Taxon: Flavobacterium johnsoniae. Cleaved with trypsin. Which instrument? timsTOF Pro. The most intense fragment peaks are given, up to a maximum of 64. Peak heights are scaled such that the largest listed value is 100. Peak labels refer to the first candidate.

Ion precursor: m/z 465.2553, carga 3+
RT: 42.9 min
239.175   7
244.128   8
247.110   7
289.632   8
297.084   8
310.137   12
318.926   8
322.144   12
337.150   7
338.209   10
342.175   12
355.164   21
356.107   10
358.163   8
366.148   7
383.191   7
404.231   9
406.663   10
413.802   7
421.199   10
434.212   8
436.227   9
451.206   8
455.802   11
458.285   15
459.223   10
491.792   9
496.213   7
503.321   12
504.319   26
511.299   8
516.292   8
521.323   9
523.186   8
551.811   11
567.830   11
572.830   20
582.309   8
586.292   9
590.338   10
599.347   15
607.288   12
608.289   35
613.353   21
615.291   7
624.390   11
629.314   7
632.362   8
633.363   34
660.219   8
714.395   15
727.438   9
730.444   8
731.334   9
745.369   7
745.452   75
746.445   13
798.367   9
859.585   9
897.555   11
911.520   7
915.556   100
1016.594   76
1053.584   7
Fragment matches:
322.144 → internal-YTG
358.163 → internal-LED
458.285 → y8++
503.321 → y4
590.338 → y10++
632.362 → y5
727.438 → y6-H2O
745.452 → y6
897.555 → y8-H2O
915.556 → y8
1016.594 → y9
Best candidate: DVYTGLLEDLKK (very strong, 99%)
Cleavages seen: 6 of 11; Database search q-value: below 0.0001; Residues whose order the peaks leave open: D1-V2, G5-L6, D9-K12